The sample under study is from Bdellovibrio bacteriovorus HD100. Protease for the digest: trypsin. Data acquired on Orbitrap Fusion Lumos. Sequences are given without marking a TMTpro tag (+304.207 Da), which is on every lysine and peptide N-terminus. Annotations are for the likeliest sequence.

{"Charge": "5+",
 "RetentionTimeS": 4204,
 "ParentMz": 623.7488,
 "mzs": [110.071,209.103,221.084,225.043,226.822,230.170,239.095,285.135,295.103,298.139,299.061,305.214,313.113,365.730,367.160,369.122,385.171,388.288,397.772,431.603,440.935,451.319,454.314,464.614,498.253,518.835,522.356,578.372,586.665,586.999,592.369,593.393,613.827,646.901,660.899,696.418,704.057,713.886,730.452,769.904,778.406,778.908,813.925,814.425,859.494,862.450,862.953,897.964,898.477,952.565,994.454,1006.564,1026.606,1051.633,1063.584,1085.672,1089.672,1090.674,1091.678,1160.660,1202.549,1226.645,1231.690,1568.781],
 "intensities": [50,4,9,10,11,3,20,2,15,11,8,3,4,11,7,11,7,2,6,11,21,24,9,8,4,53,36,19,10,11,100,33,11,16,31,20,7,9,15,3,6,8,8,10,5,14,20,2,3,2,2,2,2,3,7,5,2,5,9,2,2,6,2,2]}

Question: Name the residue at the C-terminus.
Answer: The residue is lysine (K).

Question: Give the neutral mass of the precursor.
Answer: By the relation M = (m/z − 1.00728) × 5, M is 3113.708 Da.

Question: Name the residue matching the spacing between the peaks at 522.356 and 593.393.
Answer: The peaks are 71.037 apart, matching alanine (A) with residue mass 71.037.

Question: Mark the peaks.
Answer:
y1 +K: 451.319
y2 +A: 522.356
y3 +A: 593.393
y4 +H: 730.452
y4^2: 365.730
y5 +E: 859.494
y6 +F: 1006.564
y7 +G: 1063.584
y8 +Y: 1226.645
y8^2: 613.827
y10^2 +SI: 713.886
y11^2 +E: 778.406
y12^2 +A: 813.925
y13^2 +P: 862.450
y14^2 +A: 897.964
b2^2 +GK: 397.772
b3^2 +L: 454.314
b4^2 +E: 518.835
b5^2 +F: 592.369
b6^2 +H: 660.899
b6^3: 440.935
b7^2 +A: 696.418
b7^3: 464.614
int(HA): 209.103
int(FH): 285.135
int(PAE): 298.139
int(PAES): 385.171
int(PAESI): 498.253
Imm-H: 110.071
tag ion: 305.214
y11^2+i: 778.908
y12^2+i: 814.425
y13^2+i: 862.953

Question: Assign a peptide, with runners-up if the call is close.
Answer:
#1 GKLEFHAPAESIYGFEHAAK - very high